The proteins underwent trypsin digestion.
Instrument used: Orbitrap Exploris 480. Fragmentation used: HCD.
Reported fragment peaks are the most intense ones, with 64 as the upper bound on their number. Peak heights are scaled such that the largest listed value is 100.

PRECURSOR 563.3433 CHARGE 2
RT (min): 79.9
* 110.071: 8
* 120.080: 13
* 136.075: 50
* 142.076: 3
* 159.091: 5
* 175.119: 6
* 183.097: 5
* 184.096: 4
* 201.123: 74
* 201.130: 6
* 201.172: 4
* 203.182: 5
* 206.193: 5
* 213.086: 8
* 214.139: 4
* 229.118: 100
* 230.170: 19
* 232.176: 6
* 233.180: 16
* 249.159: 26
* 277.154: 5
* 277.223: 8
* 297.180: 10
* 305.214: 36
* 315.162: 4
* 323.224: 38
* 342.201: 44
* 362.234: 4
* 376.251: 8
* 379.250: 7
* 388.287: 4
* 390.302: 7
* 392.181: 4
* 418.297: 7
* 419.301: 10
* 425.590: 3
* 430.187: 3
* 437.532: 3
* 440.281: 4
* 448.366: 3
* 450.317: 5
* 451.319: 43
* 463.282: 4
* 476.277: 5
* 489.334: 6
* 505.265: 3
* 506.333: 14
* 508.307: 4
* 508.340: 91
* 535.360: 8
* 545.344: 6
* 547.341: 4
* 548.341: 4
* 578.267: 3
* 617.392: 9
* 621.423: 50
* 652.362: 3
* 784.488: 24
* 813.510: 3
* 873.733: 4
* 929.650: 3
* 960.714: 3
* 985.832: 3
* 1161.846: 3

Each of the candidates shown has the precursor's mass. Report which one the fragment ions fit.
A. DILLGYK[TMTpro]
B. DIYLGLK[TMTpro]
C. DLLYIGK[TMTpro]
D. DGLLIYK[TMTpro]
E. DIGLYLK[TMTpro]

Option C. Match counts for b and y ions: 4 for A, 5 for B, 7 for C, 1 for D and 2 for E.

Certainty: 0.95
Matched peaks: 136.075 immonium Y, 201.123 a2, 229.118 b2, 249.159 int. LY-CO, 277.154 int. LY, 305.214 intact tag, 342.201 b3, 451.319 y1, 505.265 b4, 508.340 y2, 621.423 y3, 784.488 y4